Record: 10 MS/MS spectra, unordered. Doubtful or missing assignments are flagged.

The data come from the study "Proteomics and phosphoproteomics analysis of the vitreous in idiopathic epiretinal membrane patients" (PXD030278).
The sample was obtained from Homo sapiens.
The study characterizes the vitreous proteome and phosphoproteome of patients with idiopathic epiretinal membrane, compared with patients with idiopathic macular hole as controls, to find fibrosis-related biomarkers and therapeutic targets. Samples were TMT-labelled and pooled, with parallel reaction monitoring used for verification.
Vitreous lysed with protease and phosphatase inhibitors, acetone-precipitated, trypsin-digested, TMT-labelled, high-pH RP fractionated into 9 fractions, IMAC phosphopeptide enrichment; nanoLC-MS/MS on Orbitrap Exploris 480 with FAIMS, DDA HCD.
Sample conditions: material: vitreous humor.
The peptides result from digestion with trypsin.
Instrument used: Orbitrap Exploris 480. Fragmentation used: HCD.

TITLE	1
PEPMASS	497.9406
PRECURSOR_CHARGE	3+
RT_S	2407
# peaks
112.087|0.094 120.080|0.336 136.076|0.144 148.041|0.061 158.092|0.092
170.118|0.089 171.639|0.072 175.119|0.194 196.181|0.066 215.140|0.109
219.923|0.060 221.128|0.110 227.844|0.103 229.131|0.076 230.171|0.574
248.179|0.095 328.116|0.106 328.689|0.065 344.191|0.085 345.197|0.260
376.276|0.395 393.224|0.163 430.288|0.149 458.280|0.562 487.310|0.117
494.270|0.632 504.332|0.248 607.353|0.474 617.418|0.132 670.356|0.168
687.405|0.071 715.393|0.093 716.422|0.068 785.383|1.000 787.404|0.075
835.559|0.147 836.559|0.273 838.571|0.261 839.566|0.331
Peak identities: 175.119 -> y1 +R, 393.224 -> y3 +FA, 494.270 -> y4 +T, 607.353 -> y5 +I, 345.197 -> b1 +(+229.16)-D, 458.280 -> b2 +L, 670.356 -> b4 +PD, 785.383 -> b5 +D, 158.092 -> y1-NH3, 229.131 -> y2-NH3, 430.288 -> a2, 215.140 -> int IT, 112.087 -> imm(R-NH3), 120.080 -> imm(F), 230.171 -> cleaved tag
Shortlist:
* (+229.16)-DLPDDVITFAR with an M+1 precursor 0.99
Intensity explained: 60%
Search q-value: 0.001
Source protein: Semaphorin-3A (SEMA3A, Q14563)
Species: Homo sapiens
Precursor neutral mass: 1490.800 Da (M+1 peak)
Stretches of unproven order: P3-D4, F9-A10

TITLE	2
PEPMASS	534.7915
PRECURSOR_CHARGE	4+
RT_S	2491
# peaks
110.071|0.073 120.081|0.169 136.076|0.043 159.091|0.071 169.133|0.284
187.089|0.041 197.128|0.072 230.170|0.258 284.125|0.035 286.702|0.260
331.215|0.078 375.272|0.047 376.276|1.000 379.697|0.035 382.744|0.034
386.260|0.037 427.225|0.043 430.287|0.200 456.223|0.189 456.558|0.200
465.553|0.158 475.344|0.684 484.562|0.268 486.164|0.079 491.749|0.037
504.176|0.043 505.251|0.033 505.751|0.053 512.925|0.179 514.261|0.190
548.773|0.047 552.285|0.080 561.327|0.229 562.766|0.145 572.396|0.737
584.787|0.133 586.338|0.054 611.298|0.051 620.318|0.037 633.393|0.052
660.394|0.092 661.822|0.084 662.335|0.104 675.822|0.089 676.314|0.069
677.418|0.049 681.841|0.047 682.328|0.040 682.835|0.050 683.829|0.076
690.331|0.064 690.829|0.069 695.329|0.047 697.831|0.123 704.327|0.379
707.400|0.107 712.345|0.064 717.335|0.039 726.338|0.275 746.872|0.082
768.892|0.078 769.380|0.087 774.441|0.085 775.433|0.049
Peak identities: 376.276 -> y1 +K(+229.16), 475.344 -> y2 +V, 572.396 -> y3 +P, 286.702 -> y3++, 331.215 -> b1 +(+229.16)-T, 430.287 -> b2 +V, 561.327 -> b3 +M, 660.394 -> b4 +V, 774.441 -> b5 +N, 552.285 -> y8-NH3++, 230.170 -> cleaved tag
Shortlist:
* (+229.16)-TVMVNIENPEGIPVK(+229.16) + a calcium ion in place of two protons (+37.947 Da) (site open) 0.90
Source protein: Complement C3 (C3, P01024)
Species: Homo sapiens
Precursor neutral mass: 2135.137 Da

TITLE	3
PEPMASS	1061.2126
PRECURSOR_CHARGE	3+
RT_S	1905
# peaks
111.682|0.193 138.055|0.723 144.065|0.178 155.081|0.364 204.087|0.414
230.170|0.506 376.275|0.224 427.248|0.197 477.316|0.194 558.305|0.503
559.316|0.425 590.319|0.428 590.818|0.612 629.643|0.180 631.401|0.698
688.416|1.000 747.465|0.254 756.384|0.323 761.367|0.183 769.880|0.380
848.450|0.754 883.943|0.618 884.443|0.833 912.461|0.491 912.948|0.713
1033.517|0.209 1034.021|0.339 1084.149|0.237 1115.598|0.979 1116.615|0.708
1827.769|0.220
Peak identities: 376.275 -> y1 +K(+229.16), 477.316 -> y2 +T, 631.401 -> y4 +PG, 688.416 -> y5 +G, 848.450 -> y6 +C(+57.02), 1115.598 -> y9 +PGL, 558.305 -> y9++, 747.465 -> b2 +(+229.16)-C(+57.02)K(+229.16), 590.319 -> b6++, 769.880 -> b10++, 883.943 -> b12++ +LD, 912.461 -> b13++ +G, 1033.517 -> b15++ +LE, 756.384 -> y13-H2O++, 761.367 -> b10-NH3++, 155.081 -> int PG, 230.170 -> cleaved tag, 590.818 -> b6++ M+1, 884.443 -> b12++ M+1, 1034.021 -> b15++ M+1
Shortlist:
* (+229.16)-C(+57.02)K(+229.16)PGYDSQGSLDGLEPGLC(+57.02)GPGTK(+229.16) with an M+1 precursor 0.90
Intensity explained: 70%
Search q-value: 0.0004
Source protein: Interphotoreceptor matrix proteoglycan 1 (IMPG1, Q17R60)
Species: Homo sapiens
Precursor neutral mass: 3180.616 Da (M+1 peak)
Stretches of unproven order: C1-K2, P3-D6, S7-S10, L11-D12, L14-E15, P16-L18, P21-G22

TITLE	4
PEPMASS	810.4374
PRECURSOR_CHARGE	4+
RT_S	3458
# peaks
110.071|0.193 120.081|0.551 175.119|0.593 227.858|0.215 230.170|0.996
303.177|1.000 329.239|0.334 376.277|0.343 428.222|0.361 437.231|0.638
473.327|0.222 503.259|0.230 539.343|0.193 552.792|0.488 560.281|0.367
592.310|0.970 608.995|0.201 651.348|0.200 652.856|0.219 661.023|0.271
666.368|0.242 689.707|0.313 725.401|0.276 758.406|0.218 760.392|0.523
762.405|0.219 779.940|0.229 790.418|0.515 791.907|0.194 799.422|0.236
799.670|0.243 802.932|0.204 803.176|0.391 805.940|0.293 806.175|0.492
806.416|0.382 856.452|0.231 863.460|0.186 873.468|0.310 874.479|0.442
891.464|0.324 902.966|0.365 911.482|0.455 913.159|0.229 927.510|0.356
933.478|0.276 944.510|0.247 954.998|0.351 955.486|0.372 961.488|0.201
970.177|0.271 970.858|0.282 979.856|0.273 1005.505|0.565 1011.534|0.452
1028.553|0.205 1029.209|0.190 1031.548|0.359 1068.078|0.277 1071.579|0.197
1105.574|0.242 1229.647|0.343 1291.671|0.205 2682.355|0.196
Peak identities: no ion series assigned
Shortlist: unassigned
Precursor neutral mass: 3237.720 Da

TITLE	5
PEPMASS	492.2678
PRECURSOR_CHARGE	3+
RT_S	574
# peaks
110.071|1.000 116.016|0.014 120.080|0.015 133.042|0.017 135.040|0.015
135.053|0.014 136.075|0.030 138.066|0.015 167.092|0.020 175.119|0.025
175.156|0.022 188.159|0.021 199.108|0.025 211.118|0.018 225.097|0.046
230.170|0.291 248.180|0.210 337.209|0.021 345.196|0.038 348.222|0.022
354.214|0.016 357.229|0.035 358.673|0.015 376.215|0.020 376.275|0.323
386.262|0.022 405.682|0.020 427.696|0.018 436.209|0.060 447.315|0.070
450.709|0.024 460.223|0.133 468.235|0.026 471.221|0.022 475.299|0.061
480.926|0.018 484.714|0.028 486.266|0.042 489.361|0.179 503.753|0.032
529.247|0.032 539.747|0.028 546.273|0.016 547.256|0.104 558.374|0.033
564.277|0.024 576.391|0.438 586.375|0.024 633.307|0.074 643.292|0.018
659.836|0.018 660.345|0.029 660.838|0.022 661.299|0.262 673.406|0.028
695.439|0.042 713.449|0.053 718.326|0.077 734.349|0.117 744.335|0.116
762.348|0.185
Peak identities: 376.275 -> y1 +K(+229.16), 489.361 -> y2 +L, 576.391 -> y3 +S, 713.449 -> y4 +H, 357.229 -> y4++, 345.196 -> b1 +(+229.16)-D, 460.223 -> b2 +N(+0.98), 547.256 -> b3 +S, 661.299 -> b4 +N, 762.348 -> b5 +T, 695.439 -> y4-H2O, 348.222 -> y4-H2O++, 529.247 -> b3-H2O, 643.292 -> b4-H2O, 744.335 -> b5-H2O, 484.714 -> b7-H2O++, 633.307 -> a4, 734.349 -> a5, 486.266 -> precursor-H2O+++, 225.097 -> int HS, 110.071 -> imm(H), 230.170 -> cleaved tag
Shortlist:
* (+229.16)-DN(+0.98)SNTHSLK(+229.16) 0.99
Intensity explained: 75%
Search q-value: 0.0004
Source protein: Neurexin-3 (NRXN3, Q9Y4C0)
Species: Homo sapiens
Precursor neutral mass: 1473.782 Da
Stretches of unproven order: none

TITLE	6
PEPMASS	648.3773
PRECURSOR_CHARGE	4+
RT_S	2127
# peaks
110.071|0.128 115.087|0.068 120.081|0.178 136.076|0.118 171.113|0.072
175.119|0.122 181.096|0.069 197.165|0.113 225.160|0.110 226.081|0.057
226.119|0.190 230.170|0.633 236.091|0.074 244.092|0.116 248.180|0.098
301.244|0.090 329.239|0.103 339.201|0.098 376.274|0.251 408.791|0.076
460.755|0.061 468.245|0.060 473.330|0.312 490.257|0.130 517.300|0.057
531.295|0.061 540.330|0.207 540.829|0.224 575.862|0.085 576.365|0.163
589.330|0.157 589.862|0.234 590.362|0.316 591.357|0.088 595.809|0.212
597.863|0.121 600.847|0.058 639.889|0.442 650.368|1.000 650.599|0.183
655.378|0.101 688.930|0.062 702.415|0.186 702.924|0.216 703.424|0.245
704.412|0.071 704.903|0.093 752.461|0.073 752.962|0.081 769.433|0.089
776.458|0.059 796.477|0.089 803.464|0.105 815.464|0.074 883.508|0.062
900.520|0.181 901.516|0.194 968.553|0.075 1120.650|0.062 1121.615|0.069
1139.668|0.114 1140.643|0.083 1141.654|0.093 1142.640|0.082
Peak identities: 175.119 -> y1 +R, 490.257 -> y4 +EVS, 589.330 -> y5 +V, 702.415 -> y6 +L, 803.464 -> y7 +T, 900.520 -> y8 +P, 540.330 -> b4++, 589.862 -> b5++ +V, 136.076 -> imm(Y), 230.170 -> cleaved tag, 540.829 -> b4++ M+1, 590.362 -> b5++ M+1, 901.516 -> y8 M+1
Shortlist:
* (+229.16)-YTK(+100.02)K(+229.16)VPQVSTPTLVEVSR 0.35
Precursor neutral mass: 2589.480 Da

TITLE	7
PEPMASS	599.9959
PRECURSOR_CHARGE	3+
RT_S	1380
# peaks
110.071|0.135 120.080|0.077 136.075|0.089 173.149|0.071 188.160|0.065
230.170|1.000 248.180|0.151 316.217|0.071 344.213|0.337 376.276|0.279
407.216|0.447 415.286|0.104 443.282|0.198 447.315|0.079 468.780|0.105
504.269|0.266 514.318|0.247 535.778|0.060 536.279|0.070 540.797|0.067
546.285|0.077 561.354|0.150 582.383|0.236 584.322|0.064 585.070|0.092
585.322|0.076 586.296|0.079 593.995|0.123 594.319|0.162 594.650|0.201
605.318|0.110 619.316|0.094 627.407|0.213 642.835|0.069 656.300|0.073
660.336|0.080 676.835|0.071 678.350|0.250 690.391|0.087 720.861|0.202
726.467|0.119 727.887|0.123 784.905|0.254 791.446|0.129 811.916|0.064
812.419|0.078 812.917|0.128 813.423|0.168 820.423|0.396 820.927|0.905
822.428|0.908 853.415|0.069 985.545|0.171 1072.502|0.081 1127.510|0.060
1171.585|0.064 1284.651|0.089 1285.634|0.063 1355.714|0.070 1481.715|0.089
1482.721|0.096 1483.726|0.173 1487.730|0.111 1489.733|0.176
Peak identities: 376.276 -> y1 +K(+229.16), 447.315 -> y2 +A, 561.354 -> y3 +N, 813.423 -> y5 +TE(+21.98), 407.216 -> y5++, 1072.502 -> y8 +SGD, 1171.585 -> y9 +V, 586.296 -> y9++, 1284.651 -> y10 +L, 642.835 -> y10++, 1355.714 -> y11 +A, 678.350 -> y11++, 727.887 -> y12++ +V, 344.213 -> b1 +(+229.16)-N, 443.282 -> b2 +V, 514.318 -> b3 +A, 627.407 -> b4 +L, 726.467 -> b5 +V, 985.545 -> b8 +SGD, 316.217 -> a1, 415.286 -> a2, 593.995 -> precursor-H2O+++, 594.319 -> precursor-NH3+++, 230.170 -> cleaved tag, 594.650 -> precursor-NH3+++ M+1
Shortlist:
* (+229.16)-NVALVSGDTENAK(+229.16), carrying a sodium ion in place of a proton (+21.982 Da) at an undetermined site 0.90
Source protein: Extracellular matrix protein 1 (ECM1, Q16610)
Species: Homo sapiens
Precursor neutral mass: 1796.966 Da

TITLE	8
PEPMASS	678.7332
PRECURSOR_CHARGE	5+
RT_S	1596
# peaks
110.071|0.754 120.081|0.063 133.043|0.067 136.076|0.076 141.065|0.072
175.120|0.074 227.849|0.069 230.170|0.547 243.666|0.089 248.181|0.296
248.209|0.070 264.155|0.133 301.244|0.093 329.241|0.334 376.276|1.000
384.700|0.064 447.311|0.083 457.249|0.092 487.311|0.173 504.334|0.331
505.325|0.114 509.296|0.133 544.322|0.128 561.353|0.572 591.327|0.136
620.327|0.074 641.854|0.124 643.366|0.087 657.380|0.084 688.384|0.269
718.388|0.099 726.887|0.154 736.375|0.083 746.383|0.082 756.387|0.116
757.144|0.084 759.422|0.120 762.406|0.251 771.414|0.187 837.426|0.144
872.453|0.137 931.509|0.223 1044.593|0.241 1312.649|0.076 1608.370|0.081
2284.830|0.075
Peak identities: 376.276 -> y1 +K(+229.16), 504.334 -> y2 +Q, 561.353 -> y3 +G, 329.241 -> b1 +(+229.16)-V, 688.384 -> b4 +PFD, 759.422 -> b5 +A, 931.509 -> b7 +AT, 1044.593 -> b8 +L, 591.327 -> b9++ +H, 641.854 -> b10++ +T, 771.414 -> b13++ +STA, 872.453 -> b15++ +MA, 487.311 -> y2-NH3, 544.322 -> y3-NH3, 726.887 -> b12-H2O++, 762.406 -> b13-H2O++, 301.244 -> a1, 110.071 -> imm(H), 120.081 -> imm(F), 230.170 -> cleaved tag
Shortlist:
* (+229.16)-VPFDAATLHTSTAMAAQ(+0.98)HGMDDDGRGQK(+229.16) with an M+2 precursor 0.45
* (+229.16)-VPFDAATLHTSTAMAAQHGMDDDGRGQK(+229.16) with an M+3 precursor 0.30
* (+229.16)-VPFDAATLHTSTAMAAQHGMDDDGRGQ(+0.98)K(+229.16) with an M+2 precursor 0.15
The extra dalton could be deamidation or an isotope peak.
Source protein: Gelsolin (GSN, Q3SX14)
Species: Bos taurus
Precursor neutral mass: 3388.630 Da (M+2 peak)

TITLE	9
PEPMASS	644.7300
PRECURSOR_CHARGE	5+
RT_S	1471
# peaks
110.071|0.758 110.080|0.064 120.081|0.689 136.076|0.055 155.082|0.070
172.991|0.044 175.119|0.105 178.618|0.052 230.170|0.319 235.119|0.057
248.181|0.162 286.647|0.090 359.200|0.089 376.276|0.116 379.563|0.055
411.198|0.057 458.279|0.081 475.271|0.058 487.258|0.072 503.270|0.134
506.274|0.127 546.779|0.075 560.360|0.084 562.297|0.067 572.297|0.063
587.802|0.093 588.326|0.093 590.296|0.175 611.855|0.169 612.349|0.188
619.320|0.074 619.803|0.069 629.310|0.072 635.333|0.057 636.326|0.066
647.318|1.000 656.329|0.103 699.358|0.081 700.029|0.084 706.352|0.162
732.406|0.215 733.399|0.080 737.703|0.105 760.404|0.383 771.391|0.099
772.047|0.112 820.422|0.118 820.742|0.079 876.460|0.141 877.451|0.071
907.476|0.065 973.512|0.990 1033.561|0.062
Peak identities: 175.119 -> y1 +R, 359.200 -> y3 +PS, 506.274 -> y4 +F, 706.352 -> y6 +AE, 876.460 -> y8 +GI, 973.512 -> y9 +P, 487.258 -> y9++, 699.358 -> y17+++, 737.703 -> y18+++ +N(+0.98), 771.391 -> y19+++ +T, 820.422 -> y20+++ +F, 503.270 -> b3 +(+229.16)-GSE, 590.296 -> b4 +S, 647.318 -> b5 +G, 760.404 -> b6 +I, 907.476 -> b7 +F, 546.779 -> y10-H2O++, 572.297 -> b4-H2O, 629.310 -> b5-H2O, 475.271 -> a3, 619.320 -> a5, 732.406 -> a6, 155.082 -> int PG, 235.119 -> int HP, 110.071 -> imm(H), 120.081 -> imm(F), 230.170 -> cleaved tag
Shortlist:
* (+229.16)-GSESGIFTN(+0.98)TK(+229.16)ESSSHHPGIAEFPSR with an M+1 precursor 0.60
* (+229.16)-GSESGIFTNTK(+229.16)ESSSHHPGIAEFPSR with an M+2 precursor 0.25
The extra dalton could be deamidation or an isotope peak.
Source protein: Fibrinogen alpha chain (FGA, P02671)
Species: Homo sapiens
Precursor neutral mass: 3218.614 Da (M+1 peak)

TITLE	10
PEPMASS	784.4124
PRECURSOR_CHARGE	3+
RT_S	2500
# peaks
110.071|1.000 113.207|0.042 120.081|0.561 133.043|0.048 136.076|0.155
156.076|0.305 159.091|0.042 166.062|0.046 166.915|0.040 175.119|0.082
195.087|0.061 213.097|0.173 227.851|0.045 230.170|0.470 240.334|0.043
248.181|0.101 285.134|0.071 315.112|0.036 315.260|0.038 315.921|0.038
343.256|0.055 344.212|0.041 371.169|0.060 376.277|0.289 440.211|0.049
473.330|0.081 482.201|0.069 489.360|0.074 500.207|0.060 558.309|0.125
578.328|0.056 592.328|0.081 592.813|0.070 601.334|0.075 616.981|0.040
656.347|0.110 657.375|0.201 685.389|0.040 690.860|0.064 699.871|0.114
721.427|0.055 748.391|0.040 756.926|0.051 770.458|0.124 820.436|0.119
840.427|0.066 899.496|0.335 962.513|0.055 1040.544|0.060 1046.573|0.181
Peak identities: 156.076 -> y1 +H, 213.097 -> y2 +G, 371.169 -> y4 +GT, 500.207 -> y5 +E, 840.427 -> y9, 1040.544 -> y11 +SL, 558.309 -> b3 +(+229.16)-AQE, 657.375 -> b4 +V, 770.458 -> b5 +L, 899.496 -> b6 +E, 1046.573 -> b7 +F, 592.328 -> b8++ +H, 656.347 -> b9++ +Q, 699.871 -> b10++ +S, 820.436 -> b13++ +LGA, 195.087 -> y2-H2O, 482.201 -> y5-H2O, 690.860 -> b10-H2O++, 285.134 -> int FH, 110.071 -> imm(H), 120.081 -> imm(F), 230.170 -> cleaved tag
Shortlist:
* (+229.16)-AQEVLEFHQSLGALVEGTGH 0.99
Intensity explained: 71%
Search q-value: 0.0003
Source protein: Retinol-binding protein 3 (RBP3, P10745)
Species: Homo sapiens
Precursor neutral mass: 2350.215 Da
Stretches of unproven order: A1-E3, G12-A13, L14-V15, G17-T18